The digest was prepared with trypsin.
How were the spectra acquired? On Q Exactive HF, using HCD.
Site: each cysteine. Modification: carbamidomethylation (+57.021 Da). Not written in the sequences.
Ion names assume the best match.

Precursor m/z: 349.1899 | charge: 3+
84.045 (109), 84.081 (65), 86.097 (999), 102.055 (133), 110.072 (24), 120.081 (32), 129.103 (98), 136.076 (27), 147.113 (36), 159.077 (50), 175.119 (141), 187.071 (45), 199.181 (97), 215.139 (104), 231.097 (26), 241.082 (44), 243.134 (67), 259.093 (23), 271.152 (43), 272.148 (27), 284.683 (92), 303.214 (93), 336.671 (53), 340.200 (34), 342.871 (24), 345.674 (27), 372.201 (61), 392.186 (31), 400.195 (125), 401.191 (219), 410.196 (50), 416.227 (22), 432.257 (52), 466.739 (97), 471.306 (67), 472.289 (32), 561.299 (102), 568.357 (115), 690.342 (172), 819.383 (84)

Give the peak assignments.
{"y1 +R": 175.119, "y2 +K": 303.214, "y3 +E": 432.257, "y4 +E": 561.299, "y5 +E": 690.342, "y5²⁺": 345.674, "y6 +E": 819.383, "y6²⁺": 410.196, "y7²⁺ +L": 466.739, "y4-H2O²⁺": 272.148, "y5-H2O²⁺": 336.671, "y6-H2O²⁺": 401.191, "a2": 199.181, "LE-CO internal": 215.139, "EE-CO internal": 231.097, "EE-H2O internal": 241.082, "LE internal": 243.134, "EE internal": 259.093, "imm. E-H2O": 84.045, "imm. K-NH3": 84.081, "imm. L/I": 86.097, "imm. E": 102.055}

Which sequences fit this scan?
LLEEEEKR - 99%

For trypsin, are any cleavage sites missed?
Total missed: 1 (after K7).